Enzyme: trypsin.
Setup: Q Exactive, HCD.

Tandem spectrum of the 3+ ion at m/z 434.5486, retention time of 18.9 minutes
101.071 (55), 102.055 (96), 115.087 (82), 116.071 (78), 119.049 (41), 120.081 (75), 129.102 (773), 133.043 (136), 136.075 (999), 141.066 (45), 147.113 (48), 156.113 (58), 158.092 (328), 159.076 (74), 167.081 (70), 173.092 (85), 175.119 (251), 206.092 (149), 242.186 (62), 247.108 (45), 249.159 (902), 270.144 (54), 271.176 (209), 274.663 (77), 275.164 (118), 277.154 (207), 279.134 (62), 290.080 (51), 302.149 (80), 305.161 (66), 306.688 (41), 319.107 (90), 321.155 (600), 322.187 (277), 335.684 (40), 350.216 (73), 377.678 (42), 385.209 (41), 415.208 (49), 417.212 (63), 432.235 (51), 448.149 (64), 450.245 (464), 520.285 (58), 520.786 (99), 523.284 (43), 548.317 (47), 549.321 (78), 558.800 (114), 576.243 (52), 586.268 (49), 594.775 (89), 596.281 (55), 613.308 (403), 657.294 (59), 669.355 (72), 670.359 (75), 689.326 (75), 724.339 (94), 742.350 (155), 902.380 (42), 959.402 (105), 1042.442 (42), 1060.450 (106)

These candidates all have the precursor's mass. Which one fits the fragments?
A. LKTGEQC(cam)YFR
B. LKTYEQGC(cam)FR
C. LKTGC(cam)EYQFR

LKTGC(cam)EYQFR, candidate C. How many b and y ions does each candidate match? 7 for A, 6 for B and 11 for C.

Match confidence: very strong
Ions assigned: 175.119 [y1], 322.187 [y2], 450.245 [y3], 613.308 [y4], 742.350 [y5], 902.380 [y6], 959.402 [y7], 1060.450 [y8], 594.775 [y9 2+], 242.186 [b2], 689.326 [b6], 158.092 [y1-NH3], 305.161 [y2-NH3], 432.235 [y3-H2O], 596.281 [y4-NH3], 724.339 [y5-H2O], 1042.442 [y8-H2O], 586.268 [y9-NH3 2+], 141.066 [internal TG-H2O], 159.076 [internal TG], 290.080 [internal C(cam)E], 319.107 [internal TGC(cam)], 448.149 [internal TGC(cam)E], 101.071 [imm(Q)], 102.055 [imm(E)], 120.081 [imm(F)], 133.043 [imm(C(cam))], 136.075 [imm(Y)]